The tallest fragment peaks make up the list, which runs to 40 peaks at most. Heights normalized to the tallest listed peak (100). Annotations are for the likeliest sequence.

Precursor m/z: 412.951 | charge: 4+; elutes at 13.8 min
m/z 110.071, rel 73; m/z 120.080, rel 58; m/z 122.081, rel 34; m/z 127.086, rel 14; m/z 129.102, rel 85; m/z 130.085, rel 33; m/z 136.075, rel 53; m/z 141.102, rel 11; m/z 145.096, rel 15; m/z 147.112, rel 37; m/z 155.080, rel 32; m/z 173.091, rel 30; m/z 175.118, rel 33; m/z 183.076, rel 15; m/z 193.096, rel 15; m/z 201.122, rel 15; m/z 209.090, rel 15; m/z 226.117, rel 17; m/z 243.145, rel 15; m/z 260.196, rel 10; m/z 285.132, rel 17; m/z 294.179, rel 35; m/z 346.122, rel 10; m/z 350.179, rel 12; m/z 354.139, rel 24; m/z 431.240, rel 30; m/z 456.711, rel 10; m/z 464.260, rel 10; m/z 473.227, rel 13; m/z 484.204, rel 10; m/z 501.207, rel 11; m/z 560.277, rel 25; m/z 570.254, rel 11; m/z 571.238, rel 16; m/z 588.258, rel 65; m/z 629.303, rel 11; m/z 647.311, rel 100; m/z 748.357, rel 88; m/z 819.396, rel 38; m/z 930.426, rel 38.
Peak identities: 147.112 -> y1; 294.179 -> y2; 431.240 -> y3; 560.277 -> y4; 647.311 -> y5; 748.357 -> y6; 819.396 -> y7; 243.145 -> b2; 473.227 -> b4; 588.258 -> b5; 129.102 -> y1-H2O; 130.085 -> y1-NH3; 629.303 -> y5-H2O; 930.426 -> y8-H2O; 226.117 -> b2-NH3; 570.254 -> b5-H2O; 571.238 -> b5-NH3; 145.096 -> internal-AT-CO; 155.080 -> internal-AT-H2O; 173.091 -> internal-AT; 285.132 -> internal-HF; 346.122 -> internal-TED; 354.139 -> internal-SEH; 501.207 -> internal-SEHF; 110.071 -> imm(H); 120.080 -> imm(F)
Assignment: NKTEDLEATSEHFK - 0.99
Modified residues: none | Chemical formula: C70H109N19O27 | Calculated monoisotopic mass: 1647.7740 Da | Bond coverage: 10 of 13 | Measured neutral mass: 1647.775 Da

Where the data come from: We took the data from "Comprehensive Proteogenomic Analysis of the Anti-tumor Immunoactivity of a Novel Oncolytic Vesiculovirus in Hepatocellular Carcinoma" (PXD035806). Biological source: Mus musculus. Protease: trypsin. Spectrometer: Orbitrap Exploris 480.